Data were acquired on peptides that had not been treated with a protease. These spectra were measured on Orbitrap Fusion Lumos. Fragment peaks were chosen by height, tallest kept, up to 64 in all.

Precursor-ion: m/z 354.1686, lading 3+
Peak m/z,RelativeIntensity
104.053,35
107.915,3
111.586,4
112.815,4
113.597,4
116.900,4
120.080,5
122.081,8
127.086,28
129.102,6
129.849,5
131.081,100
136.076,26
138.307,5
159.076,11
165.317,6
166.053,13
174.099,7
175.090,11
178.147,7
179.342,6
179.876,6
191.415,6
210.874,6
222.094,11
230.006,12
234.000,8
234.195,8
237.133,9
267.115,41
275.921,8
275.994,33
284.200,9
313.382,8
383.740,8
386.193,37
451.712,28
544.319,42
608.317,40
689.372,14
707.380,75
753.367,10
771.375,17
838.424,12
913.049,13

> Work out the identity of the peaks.
166.053: y1 +M(+15.99)
608.317: y5
771.375: y6 +Y
386.193: y6(2+)
451.712: y7(2+) +M
159.076: b2 +SA
544.319: y5-CH4SO
707.380: y6-CH4SO
753.367: y6-H2O
838.424: y7-CH4SO
131.081: a2
104.053: immonium M
136.076: immonium Y

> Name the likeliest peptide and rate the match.
1. SAMYSRKAM(+15.99), 0.99

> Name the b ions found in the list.
b2.

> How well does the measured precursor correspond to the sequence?
The expected m/z is 354.1687, making the error -0.2 ppm.